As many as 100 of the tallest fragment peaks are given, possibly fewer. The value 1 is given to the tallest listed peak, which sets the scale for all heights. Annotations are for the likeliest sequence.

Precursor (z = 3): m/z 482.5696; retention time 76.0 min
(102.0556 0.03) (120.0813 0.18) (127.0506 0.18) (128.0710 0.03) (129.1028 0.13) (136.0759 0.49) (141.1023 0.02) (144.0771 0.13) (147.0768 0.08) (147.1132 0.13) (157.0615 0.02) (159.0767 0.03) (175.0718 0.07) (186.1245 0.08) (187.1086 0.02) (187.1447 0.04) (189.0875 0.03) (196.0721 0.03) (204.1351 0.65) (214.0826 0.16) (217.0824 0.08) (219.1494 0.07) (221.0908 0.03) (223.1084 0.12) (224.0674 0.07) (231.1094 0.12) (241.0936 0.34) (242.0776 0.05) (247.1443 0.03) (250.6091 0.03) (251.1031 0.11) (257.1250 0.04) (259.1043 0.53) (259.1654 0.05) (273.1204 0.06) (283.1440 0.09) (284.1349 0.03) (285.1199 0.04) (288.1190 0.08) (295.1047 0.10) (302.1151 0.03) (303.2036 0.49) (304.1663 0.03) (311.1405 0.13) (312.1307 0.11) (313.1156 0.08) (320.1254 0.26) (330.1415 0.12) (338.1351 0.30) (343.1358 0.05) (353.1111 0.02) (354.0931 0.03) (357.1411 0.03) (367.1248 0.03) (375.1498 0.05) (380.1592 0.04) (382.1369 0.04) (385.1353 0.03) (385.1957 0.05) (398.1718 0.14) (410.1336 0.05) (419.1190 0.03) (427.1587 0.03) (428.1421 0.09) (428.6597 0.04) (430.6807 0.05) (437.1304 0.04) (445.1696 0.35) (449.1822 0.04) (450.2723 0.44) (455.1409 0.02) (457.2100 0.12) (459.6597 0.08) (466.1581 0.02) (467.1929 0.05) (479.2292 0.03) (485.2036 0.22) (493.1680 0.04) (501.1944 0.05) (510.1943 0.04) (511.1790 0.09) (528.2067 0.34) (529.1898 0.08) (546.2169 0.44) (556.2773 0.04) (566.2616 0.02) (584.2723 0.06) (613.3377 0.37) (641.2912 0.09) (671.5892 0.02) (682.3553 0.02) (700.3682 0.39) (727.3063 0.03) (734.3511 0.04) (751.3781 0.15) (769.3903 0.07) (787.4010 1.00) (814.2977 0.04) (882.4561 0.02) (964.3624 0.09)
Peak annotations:
147.1132: y1
204.1351: y2
303.2036: y3
450.2723: y4
613.3377: y5
700.3682: y6
787.4010: y7
259.1043: b2
330.1415: b3
445.1696: b4
546.2169: b5
129.1028: y1-H2O
186.1245: y2-H2O
187.1086: y2-NH3
682.3553: y6-H2O
769.3903: y7-H2O
385.1957: y7-H2O^2+
241.0936: b2-H2O
242.0776: b2-NH3
312.1307: b3-H2O
313.1156: b3-NH3
427.1587: b4-H2O
428.1421: b4-NH3
528.2067: b5-H2O
529.1898: b5-NH3
641.2912: b6-H2O
144.0771: a1
231.1094: a2
147.0768: internal SS-CO
157.0615: internal SS-H2O
159.0767: internal SA
175.0718: internal SS
189.0875: internal DT-CO
217.0824: internal DT
219.1494: internal FV-CO
223.1084: internal SY-CO
247.1443: internal FV
251.1031: internal SY
283.1440: internal YF-CO
288.1190: internal ADT
304.1663: internal FVG
311.1405: internal YF
320.1254: internal SSY-H2O
338.1351: internal SSY
375.1498: internal SADT
380.1592: internal SYF-H2O
398.1718: internal SYF
485.2036: internal SSYF
120.0813: imm F
136.0759: imm Y
Peptide call: (cam)-NSADTISSYFVGK (0.75)

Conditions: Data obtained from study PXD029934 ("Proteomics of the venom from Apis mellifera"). Origin (species): Apis mellifera. Recorded for this sample: material: crude venom. Digestion of the proteins employed trypsin. The mass spectrometer used for acquisition was Q Exactive HF-X.